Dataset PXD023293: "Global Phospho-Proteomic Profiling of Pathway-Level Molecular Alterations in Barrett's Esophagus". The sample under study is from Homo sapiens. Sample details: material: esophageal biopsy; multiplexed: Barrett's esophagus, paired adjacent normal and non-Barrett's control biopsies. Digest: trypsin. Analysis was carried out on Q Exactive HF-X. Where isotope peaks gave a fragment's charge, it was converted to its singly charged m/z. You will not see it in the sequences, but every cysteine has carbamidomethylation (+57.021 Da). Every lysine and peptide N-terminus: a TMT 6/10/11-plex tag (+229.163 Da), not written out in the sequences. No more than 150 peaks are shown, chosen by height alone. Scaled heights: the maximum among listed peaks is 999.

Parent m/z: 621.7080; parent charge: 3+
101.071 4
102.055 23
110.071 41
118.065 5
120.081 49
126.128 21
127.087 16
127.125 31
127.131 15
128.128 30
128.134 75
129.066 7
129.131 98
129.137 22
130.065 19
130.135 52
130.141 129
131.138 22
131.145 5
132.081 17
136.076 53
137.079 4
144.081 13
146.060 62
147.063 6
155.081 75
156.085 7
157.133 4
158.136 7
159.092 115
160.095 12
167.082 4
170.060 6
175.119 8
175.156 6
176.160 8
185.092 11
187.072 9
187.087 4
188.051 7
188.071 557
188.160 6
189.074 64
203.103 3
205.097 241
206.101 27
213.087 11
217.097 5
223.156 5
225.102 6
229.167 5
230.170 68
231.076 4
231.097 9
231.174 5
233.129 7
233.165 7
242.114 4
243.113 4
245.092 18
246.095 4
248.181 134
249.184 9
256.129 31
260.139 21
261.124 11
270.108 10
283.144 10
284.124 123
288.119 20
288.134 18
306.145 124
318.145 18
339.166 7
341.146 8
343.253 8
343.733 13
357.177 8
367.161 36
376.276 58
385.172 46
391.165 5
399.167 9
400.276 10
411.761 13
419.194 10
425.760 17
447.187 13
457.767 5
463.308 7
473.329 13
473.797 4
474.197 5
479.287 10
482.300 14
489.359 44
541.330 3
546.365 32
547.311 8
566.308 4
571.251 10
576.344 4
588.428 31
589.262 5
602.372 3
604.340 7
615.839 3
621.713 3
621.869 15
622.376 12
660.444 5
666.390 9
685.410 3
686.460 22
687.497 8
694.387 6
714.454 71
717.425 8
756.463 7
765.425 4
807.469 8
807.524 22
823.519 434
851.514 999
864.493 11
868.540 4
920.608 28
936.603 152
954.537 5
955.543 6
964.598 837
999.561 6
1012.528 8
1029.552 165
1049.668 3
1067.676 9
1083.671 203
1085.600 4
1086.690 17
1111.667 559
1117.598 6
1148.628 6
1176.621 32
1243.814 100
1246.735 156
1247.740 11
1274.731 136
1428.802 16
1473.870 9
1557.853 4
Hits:
* RATLENDFVVLK (fairly confident)
Precursor error: -0.5 ppm
Protein's organism: Homo sapiens
Precursor neutral mass: 1862.102 Da
Labelled peaks:
mz,ion
102.055,imm. E
120.081,imm. F
126.128,tag reporter
127.125,tag reporter
127.131,tag reporter
128.128,tag reporter
128.134,tag reporter
129.131,tag reporter
129.137,tag reporter
130.135,tag reporter
130.141,tag reporter
131.138,tag reporter
131.145,tag reporter
230.170,tag ion
231.174,tag ion iso1
376.276,y1
457.767,b6^2
489.359,y2
541.330,b3-NH3
588.428,y3
621.713,prec^3
687.497,y4
1012.528,b7-NH3
1029.552,b7
1148.628,a8
1176.621,b8